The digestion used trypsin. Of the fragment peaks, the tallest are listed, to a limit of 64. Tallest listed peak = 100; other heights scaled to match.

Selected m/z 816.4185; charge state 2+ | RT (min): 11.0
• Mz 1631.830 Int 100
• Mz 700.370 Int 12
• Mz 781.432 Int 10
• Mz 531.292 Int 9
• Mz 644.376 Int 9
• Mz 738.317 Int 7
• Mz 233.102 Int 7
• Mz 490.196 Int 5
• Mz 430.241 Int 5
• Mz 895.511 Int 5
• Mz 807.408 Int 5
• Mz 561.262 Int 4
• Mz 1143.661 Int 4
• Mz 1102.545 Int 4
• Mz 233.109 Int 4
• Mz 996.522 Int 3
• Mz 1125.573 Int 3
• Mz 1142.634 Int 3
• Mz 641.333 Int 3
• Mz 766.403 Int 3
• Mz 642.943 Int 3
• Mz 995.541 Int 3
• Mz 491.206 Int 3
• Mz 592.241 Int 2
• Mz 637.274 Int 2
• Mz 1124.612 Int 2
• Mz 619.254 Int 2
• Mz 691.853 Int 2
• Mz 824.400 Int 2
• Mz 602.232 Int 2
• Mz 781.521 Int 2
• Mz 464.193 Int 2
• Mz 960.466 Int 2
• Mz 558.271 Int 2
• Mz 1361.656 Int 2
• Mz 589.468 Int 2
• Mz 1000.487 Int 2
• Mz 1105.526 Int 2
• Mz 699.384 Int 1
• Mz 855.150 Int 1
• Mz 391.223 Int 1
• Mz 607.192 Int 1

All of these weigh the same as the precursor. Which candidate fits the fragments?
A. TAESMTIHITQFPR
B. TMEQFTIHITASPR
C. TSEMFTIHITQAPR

The answer is B.

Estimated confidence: secure, 99%
Identified fragments: 391.223: y(7)^2, 430.241: y(4), 490.196: b(4), 531.292: y(5), 619.254: b(5)-H2O, 637.274: b(5), 644.376: y(6), 691.853: y(12)-NH3^2, 700.370: y(12)^2, 738.317: b(6), 781.432: y(7), 807.408: precursor-H2O^2, 1124.612: y(10)-H2O, 1142.634: y(10), 1631.830: precursor